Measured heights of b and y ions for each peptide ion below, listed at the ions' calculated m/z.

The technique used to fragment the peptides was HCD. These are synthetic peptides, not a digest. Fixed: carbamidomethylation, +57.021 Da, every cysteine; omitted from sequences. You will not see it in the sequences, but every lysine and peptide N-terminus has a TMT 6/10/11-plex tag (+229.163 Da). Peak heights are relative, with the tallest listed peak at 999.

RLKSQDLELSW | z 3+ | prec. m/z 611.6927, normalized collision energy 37
714.932;999 = b8(2+),
593.869;799 = b6(2+),
205.097;559 = y1,
292.129;519 = y2,
650.411;190 = b7(2+),
771.474;190 = b9(2+),
814.990;90 = b10(2+),
536.356;40 = b5(2+),
386.271;30 = b1,
193.639;20 = b1(2+),
428.810;20 = b3(2+),
472.326;20 = b4(2+),
1186.731;10 = b6

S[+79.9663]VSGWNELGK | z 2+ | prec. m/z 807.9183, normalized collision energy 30
433.297;999 = y2,
546.381;669 = y3,
397.169;659 = b1,
376.276;599 = y1,
789.467;559 = y5,
1119.600;509 = y8,
1032.568;480 = y7,
1218.668;440 = y9,
675.424;330 = y4,
975.546;220 = y6,
640.290;130 = b4,
1069.455;130 = b7,
826.370;120 = b5,
1182.539;110 = b8,
940.413;100 = b6,
583.269;60 = b3,
496.237;40 = b2

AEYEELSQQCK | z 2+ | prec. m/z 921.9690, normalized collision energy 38
430.250;999 = b2,
851.398;899 = b5,
722.356;609 = b4,
536.306;589 = y2,
301.207;559 = b1,
376.276;490 = y1,
964.482;440 = b6,
879.456;420 = y5,
593.313;360 = b3,
664.365;350 = y3,
1051.515;220 = b7,
992.540;200 = y6,
792.424;190 = y4,
1121.582;150 = y7,
1179.573;110 = b8,
1250.625;90 = y8,
1307.632;80 = b9,
1413.688;80 = y9,
1542.731;40 = y10,
1467.662;20 = b10

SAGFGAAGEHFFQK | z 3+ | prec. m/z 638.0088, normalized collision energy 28
557.778;999 = b10(2+),
651.403;874 = y3,
631.312;749 = b11(2+),
798.471;500 = y4,
468.269;375 = y5(2+),
504.334;375 = y2,
977.489;375 = b9,
376.276;250 = y1,
704.846;125 = b12(2+)

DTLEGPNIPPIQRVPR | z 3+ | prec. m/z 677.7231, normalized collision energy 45
446.245;999 = b2,
745.393;999 = b5,
688.371;859 = b4,
345.197;849 = b1,
559.329;829 = b3,
175.119;440 = y1,
481.798;390 = y8(2+),
272.172;360 = y2,
956.489;330 = b7,
962.589;210 = y8,
433.272;190 = y7(2+),
371.240;150 = y3,
865.537;100 = y7,
672.399;70 = y12(2+),
595.362;60 = y10(2+),
842.446;40 = b6,
328.204;30 = y5(2+),
527.341;30 = y4,
538.340;30 = y9(2+),
843.986;30 = y15(2+),
384.746;20 = y6(2+),
643.888;20 = y11(2+),
655.400;20 = y5,
768.484;20 = y6,
1069.573;20 = b8,
264.174;10 = y4(2+),
736.920;10 = y13(2+)

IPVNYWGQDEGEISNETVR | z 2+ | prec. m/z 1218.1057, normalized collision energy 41
343.254;999 = b1,
175.119;370 = y1,
1133.543;290 = y10,
818.437;210 = y7,
1004.501;200 = y9,
375.235;190 = y3,
653.418;170 = b4,
440.307;120 = b2,
705.353;120 = y6,
539.375;110 = b3,
274.187;100 = y2,
816.482;100 = b5,
618.321;90 = y5,
504.278;60 = y4,
1248.570;60 = y11,
1433.650;60 = y13,
1002.561;40 = b6,
717.329;30 = y13(2+)

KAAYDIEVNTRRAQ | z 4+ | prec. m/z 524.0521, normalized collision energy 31
504.300;999 = b5(2+),
422.741;912 = y7(2+),
625.363;666 = b7(2+),
543.804;478 = y9(2+),
560.842;290 = b6(2+),
294.218;116 = b1(2+),
365.255;101 = b3(2+),
329.736;72 = b2(2+),
446.786;72 = b4(2+),
753.887;58 = y13(2+),
147.076;43 = y1,
674.897;43 = b8(2+),
682.849;43 = y11(2+),
316.185;29 = y5(2+),
601.318;29 = y10(2+),
718.368;29 = y12(2+),
218.114;14 = y2,
374.215;14 = y3,
573.998;14 = b11(3+)

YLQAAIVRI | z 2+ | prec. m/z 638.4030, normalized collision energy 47
393.234;999 = b1,
705.413;959 = b4,
634.376;889 = b3,
776.450;789 = b5,
506.318;609 = b2,
770.488;290 = y7,
387.271;170 = y3,
288.203;160 = y2,
889.534;120 = b6,
883.572;100 = y8,
642.430;80 = y6,
571.393;60 = y5,
500.355;40 = y4,
132.102;20 = y1,
572.856;10 = b8(2+)

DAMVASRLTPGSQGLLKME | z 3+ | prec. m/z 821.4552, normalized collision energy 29
345.197;999 = b1,
1059.584;978 = y18(2+),
644.860;723 = y10(2+),
1288.713;723 = y10,
636.359;681 = y3,
480.760;595 = b7(2+),
547.275;574 = b3,
646.343;553 = b4,
919.548;531 = y6,
749.443;468 = y4,
587.826;425 = b9(2+),
717.380;425 = b5,
857.461;383 = b15(2+),
416.234;361 = b2,
909.011;361 = y15(2+),
914.003;361 = b16(2+),
800.919;340 = b14(2+),
1024.066;298 = y17(2+),
958.545;234 = y16(2+),
708.379;170 = b12(2+),
1174.645;170 = b9,
664.863;128 = b11(2+),
873.493;128 = y14(2+),
1134.639;106 = y8,
537.302;85 = b8(2+)

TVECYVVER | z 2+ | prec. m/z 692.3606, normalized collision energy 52
175.119;999 = y1,
331.218;619 = b1,
559.329;579 = b3,
430.286;400 = b2,
719.360;240 = b4,
304.162;120 = y2,
403.230;50 = y3,
502.298;40 = y4,
882.423;30 = b5,
665.362;20 = y5,
825.392;20 = y6

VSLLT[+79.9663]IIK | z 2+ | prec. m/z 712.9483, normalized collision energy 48
416.271;999 = b2,
376.276;759 = y1,
329.239;659 = b1,
529.355;509 = b3,
489.360;380 = y2,
642.439;250 = b4,
602.444;190 = y3

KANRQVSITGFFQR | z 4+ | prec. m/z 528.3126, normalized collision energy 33
654.336;999 = y5,
505.312;891 = b10(3+),
755.383;891 = y6,
175.119;810 = y1,
414.928;702 = b7(3+),
757.464;621 = b10(2+),
554.335;513 = b11(3+),
450.246;432 = y3,
486.305;432 = b9(3+),
621.888;432 = b7(2+),
830.999;378 = b11(2+),
464.808;351 = b4(2+),
452.622;297 = b8(3+),
597.314;297 = y4,
646.044;243 = b13(3+),
678.430;243 = b8(2+),
294.218;189 = b1(2+),
310.208;189 = b4(3+),
603.358;189 = b12(3+),
955.500;189 = y8,
303.178;162 = y2,
868.468;135 = y7,
352.894;108 = b5(3+),
378.195;108 = y6(2+),
728.954;108 = b9(2+),
299.161;81 = y4(2+),
385.917;81 = b6(3+),
578.372;81 = b6(2+),
329.736;54 = b2(2+),
1054.568;54 = y9,
1182.627;54 = y10

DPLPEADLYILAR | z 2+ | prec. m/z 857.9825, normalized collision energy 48
345.197;999 = b1,
175.119;460 = y1,
555.334;460 = b3,
748.472;370 = y6,
967.493;310 = b7,
442.250;280 = b2,
1370.768;120 = y12,
246.156;90 = y2,
359.240;90 = y3,
1160.631;90 = y10,
934.536;80 = y8,
781.429;70 = b5,
472.324;60 = y4,
635.388;60 = y5,
1080.578;40 = b8,
863.499;30 = y7,
852.466;20 = b6,
1063.578;20 = y9,
1243.641;10 = b9

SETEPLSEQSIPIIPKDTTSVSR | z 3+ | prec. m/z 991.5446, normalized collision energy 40
676.335;999 = b4,
1219.684;380 = y9,
886.472;360 = b6,
650.347;330 = y6,
1542.905;310 = y12,
1102.547;200 = b8,
610.346;190 = y9(2+),
547.292;170 = b3,
973.504;170 = b7,
446.245;140 = b2,
771.956;140 = y12(2+),
773.388;130 = b5,
1317.637;100 = b10,
1230.605;90 = b9,
175.119;80 = y1,
1332.768;80 = y10,
666.888;70 = y10(2+),
317.202;60 = b1,
765.374;50 = y7,
448.251;30 = y4,
549.299;30 = y5,
1445.853;30 = y11,
262.151;20 = y2,
361.219;20 = y3,
1122.632;20 = y8,
1430.721;20 = b11,
1743.021;10 = y14